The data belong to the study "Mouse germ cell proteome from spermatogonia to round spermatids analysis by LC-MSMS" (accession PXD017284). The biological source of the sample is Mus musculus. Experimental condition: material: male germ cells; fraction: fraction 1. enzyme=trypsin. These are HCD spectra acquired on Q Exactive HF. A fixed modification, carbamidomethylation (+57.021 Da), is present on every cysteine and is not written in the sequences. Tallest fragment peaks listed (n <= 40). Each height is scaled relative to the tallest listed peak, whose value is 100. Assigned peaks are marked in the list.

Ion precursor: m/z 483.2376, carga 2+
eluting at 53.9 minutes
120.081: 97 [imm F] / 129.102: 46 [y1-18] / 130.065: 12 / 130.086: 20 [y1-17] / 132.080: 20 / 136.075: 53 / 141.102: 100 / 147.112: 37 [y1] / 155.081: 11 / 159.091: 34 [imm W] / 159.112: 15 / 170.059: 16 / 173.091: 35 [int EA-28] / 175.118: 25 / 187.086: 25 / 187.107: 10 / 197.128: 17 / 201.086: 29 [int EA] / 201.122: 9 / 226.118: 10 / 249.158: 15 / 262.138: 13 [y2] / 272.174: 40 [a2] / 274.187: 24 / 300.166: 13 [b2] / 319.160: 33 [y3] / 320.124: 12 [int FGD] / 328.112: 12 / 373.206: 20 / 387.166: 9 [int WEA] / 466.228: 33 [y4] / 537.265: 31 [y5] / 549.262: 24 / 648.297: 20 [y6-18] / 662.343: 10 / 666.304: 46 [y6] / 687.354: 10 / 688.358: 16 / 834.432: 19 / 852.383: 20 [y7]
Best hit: LWEAFGDK [0.99]
Modified residues: none
Cleavages seen: 7 of 7
Protein: Autophagy-related protein 16-1 (Atg16l1, Q8C0J2)
Location: 348-355
Taxon: Mus musculus
Measured neutral mass: 964.461 Da